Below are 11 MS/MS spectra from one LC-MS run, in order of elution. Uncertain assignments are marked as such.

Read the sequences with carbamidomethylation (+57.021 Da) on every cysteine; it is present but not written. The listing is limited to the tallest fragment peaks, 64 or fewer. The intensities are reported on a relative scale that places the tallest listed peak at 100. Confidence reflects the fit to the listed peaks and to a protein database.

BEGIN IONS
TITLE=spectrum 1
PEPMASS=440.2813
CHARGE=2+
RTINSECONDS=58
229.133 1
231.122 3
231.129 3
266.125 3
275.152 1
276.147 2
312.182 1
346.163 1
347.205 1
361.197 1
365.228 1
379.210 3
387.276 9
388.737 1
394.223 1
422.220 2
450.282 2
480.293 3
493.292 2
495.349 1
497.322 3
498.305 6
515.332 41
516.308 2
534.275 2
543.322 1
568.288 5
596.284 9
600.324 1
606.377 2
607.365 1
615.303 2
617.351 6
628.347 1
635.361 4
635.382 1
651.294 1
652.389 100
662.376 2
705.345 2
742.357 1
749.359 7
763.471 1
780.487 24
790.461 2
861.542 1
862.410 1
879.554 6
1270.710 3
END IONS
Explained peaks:
  387.276 y3 +LVR
  515.332 y4 +Q
  652.389 y5 +H
  780.487 y6 +K
  365.228 b3 +VKH
  493.292 b4 +Q
  606.377 b5 +L
  497.322 y4-H2O
  498.305 y4-NH3
  635.361 y5-NH3
  763.471 y6-NH3
  879.554 prec
  266.125 internal-HQ
  379.210 internal-HQL
  394.223 internal-KHQ
Proposed peptides: {"VKHQLVR": "good"}
Mods: none; Error: +3.4 ppm; Bond coverage: 5 of 6

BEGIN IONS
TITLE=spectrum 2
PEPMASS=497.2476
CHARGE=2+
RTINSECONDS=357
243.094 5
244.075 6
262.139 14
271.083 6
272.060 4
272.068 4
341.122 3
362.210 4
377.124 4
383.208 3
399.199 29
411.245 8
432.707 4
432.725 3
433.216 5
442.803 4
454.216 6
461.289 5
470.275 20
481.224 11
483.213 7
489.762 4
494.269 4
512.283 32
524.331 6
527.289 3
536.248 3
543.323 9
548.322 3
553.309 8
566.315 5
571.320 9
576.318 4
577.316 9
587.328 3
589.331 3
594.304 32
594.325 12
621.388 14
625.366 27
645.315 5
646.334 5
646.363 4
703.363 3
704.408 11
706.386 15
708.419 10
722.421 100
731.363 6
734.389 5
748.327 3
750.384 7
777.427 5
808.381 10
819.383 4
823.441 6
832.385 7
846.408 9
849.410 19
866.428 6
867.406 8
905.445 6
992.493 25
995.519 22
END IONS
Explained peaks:
  262.139 y2 +DK
  399.199 y3 +H
  512.283 y4 +I
  625.366 y5 +I
  722.421 y6 +P
  272.068 b2 +(-17.03)-QC
  494.269 y4-H2O
  704.408 y6-H2O
  432.725 y7-H2O^2
  433.216 y7-NH3^2
  244.075 a2
  461.289 internal-PIIH
Proposed peptides: {"(-17.03)-QCPIIHDK": "good"}
Mods: cyclisation to pyroglutamate on the N-terminus; Error: +5.7 ppm; Bond coverage: 5 of 7

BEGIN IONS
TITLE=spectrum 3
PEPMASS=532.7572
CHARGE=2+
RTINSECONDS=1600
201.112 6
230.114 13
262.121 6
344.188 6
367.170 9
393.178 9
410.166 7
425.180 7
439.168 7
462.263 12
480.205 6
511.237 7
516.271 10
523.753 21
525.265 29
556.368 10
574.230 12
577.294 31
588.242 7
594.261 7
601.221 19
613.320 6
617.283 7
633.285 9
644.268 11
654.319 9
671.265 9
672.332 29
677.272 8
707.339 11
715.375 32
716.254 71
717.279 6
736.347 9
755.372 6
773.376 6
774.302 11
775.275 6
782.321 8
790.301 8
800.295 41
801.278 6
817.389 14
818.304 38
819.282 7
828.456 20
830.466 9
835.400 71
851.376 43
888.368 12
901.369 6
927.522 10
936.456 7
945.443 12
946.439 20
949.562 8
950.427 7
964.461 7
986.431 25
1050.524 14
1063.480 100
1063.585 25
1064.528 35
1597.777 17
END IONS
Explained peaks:
  525.265 y4
  672.332 y5 +F
  835.400 y6 +Y
  230.114 b2 +TQ
  393.178 b3 +Y
  654.319 y5-H2O
  817.389 y6-H2O
  945.443 y7-H2O
  946.439 y7-NH3
  901.369 b7-NH3
  523.753 prec-H2O^2
  425.180 internal-YFN
  588.242 internal-YFNY
Proposed peptides: {"TQYFNYTK": "tentative"}

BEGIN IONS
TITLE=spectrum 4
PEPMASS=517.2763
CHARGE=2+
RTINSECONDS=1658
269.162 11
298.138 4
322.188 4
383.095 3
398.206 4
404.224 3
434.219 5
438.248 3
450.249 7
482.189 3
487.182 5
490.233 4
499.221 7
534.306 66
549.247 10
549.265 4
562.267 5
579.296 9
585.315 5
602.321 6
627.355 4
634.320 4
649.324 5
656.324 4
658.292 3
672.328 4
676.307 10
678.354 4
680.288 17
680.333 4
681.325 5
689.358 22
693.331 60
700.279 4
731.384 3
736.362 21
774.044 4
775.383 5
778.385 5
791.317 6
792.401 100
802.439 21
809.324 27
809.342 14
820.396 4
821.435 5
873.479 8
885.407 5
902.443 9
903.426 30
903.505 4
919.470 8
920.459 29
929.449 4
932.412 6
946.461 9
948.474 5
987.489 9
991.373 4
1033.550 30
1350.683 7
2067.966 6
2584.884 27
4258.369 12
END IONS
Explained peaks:
  322.188 y2 +FR
  450.249 y3 +Q
  579.296 y4 +E
  693.331 y5 +N
  792.401 y6 +V
  920.459 y7 +Q
  562.267 y4-NH3
  676.307 y5-NH3
  775.383 y6-NH3
  902.443 y7-H2O
  903.426 y7-NH3
  1033.550 prec
Proposed peptides: {"IQVNEQFR": "firm"}
Mods: none; Error: +2.7 ppm; Bond coverage: 6 of 7

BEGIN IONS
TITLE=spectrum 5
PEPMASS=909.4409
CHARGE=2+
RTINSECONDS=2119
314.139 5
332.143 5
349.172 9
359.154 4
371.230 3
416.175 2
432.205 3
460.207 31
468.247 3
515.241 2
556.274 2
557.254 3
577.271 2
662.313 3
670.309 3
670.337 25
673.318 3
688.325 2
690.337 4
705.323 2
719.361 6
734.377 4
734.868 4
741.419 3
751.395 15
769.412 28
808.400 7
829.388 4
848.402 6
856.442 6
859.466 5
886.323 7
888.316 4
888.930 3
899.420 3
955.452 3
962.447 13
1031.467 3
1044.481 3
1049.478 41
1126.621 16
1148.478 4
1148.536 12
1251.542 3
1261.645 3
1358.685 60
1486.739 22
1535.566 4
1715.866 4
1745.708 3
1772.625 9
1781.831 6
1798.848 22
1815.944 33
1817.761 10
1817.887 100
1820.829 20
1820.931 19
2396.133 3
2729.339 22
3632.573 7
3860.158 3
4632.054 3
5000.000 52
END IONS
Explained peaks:
  848.402 y8
  962.447 y9 +N
  1049.478 y10 +S
  1148.536 y11 +V
  1261.645 y12 +I
  1358.685 y13 +P
  460.207 b4
  557.254 b5 +P
  670.337 b6 +I
  769.412 b7 +V
  856.442 b8 +S
  1031.467 y10-H2O
  808.400 y15-NH3^2
  751.395 b7-H2O
  432.205 a4
  1817.887 prec
Proposed peptides: {"NAHHPIVSNSQSNSTPK": "good"}
Mods: none; Error: -7.9 ppm; Bond coverage: 6 of 16

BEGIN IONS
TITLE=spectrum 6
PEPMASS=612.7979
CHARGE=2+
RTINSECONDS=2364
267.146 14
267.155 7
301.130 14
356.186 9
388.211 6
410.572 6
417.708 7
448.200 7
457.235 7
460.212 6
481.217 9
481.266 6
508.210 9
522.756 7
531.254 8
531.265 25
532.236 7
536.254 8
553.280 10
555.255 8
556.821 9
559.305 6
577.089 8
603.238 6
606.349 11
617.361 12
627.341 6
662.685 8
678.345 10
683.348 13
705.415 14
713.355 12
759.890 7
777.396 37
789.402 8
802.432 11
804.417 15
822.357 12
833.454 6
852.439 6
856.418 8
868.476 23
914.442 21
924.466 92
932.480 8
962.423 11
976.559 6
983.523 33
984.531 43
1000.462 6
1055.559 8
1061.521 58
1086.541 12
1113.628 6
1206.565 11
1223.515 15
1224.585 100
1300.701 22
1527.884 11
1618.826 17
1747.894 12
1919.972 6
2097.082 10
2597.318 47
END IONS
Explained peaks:
  617.361 y5
  777.396 y6 +C
  924.466 y7 +F
  1061.521 y8 +H
  531.265 y8^2
  301.130 b2 +YH
  448.200 b3 +F
  522.756 y8-NH3^2
  1224.585 prec
Proposed peptides: {"YHFCELISR": "fair"}

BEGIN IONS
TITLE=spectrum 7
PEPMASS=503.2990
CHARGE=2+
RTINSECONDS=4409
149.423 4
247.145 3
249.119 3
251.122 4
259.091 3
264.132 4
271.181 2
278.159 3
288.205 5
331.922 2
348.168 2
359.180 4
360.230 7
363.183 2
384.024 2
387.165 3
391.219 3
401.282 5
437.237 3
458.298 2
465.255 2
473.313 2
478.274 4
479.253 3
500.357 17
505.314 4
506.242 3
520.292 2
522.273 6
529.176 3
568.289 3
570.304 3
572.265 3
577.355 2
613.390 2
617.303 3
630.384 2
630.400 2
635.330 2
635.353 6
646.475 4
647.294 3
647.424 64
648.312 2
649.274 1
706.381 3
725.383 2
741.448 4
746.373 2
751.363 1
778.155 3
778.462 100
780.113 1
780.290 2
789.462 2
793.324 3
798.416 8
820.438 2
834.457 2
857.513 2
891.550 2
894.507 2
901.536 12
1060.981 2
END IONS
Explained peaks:
  288.205 y2 +LR
  401.282 y3 +I
  500.357 y4 +V
  647.424 y5 +F
  778.462 y6 +M
  891.550 y7 +L
  359.180 b3 +NLM
  506.242 b4 +F
  271.181 y2-NH3
  630.400 y5-NH3
  247.145 internal-FV
  360.230 internal-FVI
  473.313 internal-FVIL
Proposed peptides: {"NLMFVILR": "good"}
Mods: none; Error: -0.7 ppm; Bond coverage: 6 of 7

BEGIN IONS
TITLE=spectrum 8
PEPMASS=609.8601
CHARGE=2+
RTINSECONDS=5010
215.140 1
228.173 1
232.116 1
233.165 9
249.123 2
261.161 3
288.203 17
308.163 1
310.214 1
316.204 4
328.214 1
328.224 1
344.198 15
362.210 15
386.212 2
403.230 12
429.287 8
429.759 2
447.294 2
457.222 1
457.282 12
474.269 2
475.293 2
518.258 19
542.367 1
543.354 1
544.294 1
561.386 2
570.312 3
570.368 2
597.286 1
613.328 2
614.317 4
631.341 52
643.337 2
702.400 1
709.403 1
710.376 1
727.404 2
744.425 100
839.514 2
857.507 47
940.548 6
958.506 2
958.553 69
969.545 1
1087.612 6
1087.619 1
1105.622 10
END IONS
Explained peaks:
  288.203 y2 +LR
  403.230 y3 +D
  518.258 y4 +D
  631.341 y5 +I
  744.425 y6 +L
  857.507 y7 +I
  958.553 y8 +T
  1105.622 y9 +F
  261.161 b2 +LF
  362.210 b3 +T
  475.293 b4 +I
  613.328 y5-H2O
  614.317 y5-NH3
  727.404 y6-NH3
  940.548 y8-H2O
  1087.612 y9-H2O
  344.198 b3-H2O
  457.282 b4-H2O
  570.368 b5-H2O
  233.165 a2
  447.294 a4
  215.140 internal-TI
  249.123 internal-FT
  310.214 internal-TIL-H2O
  328.224 internal-TIL
Proposed peptides: {"LFTILIDDLR": "firm"}
Mods: none; Error: +3.0 ppm; Bond coverage: 8 of 9

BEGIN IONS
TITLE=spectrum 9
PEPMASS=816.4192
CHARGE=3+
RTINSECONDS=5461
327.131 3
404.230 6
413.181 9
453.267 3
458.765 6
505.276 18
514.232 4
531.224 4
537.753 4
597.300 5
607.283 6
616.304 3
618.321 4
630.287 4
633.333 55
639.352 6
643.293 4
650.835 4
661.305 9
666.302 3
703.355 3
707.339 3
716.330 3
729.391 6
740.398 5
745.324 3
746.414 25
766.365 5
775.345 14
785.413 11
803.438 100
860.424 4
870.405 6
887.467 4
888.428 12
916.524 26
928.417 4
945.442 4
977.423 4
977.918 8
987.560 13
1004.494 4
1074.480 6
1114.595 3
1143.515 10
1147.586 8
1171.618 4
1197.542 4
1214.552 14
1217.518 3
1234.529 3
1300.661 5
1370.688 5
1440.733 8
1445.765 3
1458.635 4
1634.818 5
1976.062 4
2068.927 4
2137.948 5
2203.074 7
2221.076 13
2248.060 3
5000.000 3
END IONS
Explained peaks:
  916.524 y8
  458.765 y8^2
  987.560 y9 +A
  1147.586 y10 +C
  1171.618 b10
  1300.661 b11 +E
  650.835 b11^2
  766.365 b13^2 +CA
  514.232 b5-NH3
  870.405 b8-NH3
Proposed peptides: {"TAVMQENIRKECASIYHVIGK": "tentative"}

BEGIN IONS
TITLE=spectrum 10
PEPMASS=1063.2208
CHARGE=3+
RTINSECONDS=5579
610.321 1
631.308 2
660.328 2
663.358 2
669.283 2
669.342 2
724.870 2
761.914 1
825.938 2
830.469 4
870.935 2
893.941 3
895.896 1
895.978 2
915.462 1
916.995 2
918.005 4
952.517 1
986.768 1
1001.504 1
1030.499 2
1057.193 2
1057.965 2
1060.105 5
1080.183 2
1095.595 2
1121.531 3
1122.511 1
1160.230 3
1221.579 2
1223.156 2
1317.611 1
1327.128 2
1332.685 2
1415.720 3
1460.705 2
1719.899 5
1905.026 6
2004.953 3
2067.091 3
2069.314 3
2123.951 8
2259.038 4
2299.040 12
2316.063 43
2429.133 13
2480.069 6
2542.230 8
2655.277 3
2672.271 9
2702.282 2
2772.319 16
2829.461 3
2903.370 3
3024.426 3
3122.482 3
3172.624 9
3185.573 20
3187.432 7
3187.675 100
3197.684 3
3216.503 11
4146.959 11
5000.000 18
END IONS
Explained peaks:
  1121.531 y9
  631.308 b6
  1719.899 b16
  916.995 b17^2 +I
  952.517 b18^2 +A
  2067.091 b19 +Y
  1057.193 prec-H2O^3
Proposed peptides: {"MLADISQHKPITLAEAIAYEYIDLEDPK": "speculative", "MLADISQHKPITLAEAIAYEYIDIEDPK": "speculative"}

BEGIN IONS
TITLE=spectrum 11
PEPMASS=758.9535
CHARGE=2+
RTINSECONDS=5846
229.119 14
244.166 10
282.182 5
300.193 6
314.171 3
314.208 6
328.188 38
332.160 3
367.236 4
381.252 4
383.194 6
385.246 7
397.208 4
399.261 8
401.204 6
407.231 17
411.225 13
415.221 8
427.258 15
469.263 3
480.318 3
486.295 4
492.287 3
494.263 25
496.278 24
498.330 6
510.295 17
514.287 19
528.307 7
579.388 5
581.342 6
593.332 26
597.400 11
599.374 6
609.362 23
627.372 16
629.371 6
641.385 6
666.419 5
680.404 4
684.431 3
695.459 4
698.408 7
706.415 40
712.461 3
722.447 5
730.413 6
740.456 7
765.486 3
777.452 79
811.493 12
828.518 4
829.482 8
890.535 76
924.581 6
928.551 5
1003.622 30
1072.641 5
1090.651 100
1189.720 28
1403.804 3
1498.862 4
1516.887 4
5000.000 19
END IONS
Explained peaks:
  492.287 y4
  593.332 y5 +T
  706.415 y6 +I
  1189.720 y10
  328.188 b3 +DVI
  698.408 b6 +IKE
  811.493 b7 +L
  924.581 b8 +I
  680.404 b6-H2O
  300.193 a3
Proposed peptides: {"DVIIKELITLMTK": "fair"}

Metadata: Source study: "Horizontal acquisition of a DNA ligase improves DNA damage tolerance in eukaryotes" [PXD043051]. Origin (species): Adineta vaga. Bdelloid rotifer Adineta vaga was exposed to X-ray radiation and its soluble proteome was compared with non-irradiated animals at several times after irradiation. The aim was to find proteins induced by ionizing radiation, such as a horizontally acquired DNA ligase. Sample details: material: whole animal soluble protein extract. Digestion enzyme: trypsin. Spectra were acquired on timsTOF Pro.